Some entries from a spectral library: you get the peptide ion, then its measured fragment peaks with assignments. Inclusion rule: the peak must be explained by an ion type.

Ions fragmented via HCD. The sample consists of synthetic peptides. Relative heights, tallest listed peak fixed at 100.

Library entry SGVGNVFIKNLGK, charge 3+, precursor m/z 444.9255
117.066|5 <a2>
120.081|1 <imm F>
129.102|2 <y1-18>
145.061|11 <b2>
147.113|1 <y1>
172.072|1 <internal GN>
244.129|6 <b3>
271.140|2 <internal VGN>
396.908|12 <y11(3+)>
410.258|2 <y7(2+)>
431.264|1 <y4>
438.923|6 <precursor-18(3+)>
459.792|2 <y8(2+)>
516.813|4 <y9(2+)>
536.813|1 <y10-17(2+)>
545.324|100 <y10(2+)>
559.357|2 <y5>
594.858|50 <y11(2+)>
623.369|34 <y12(2+)>
672.440|3 <y6>
819.510|4 <y7>
Certainty: firm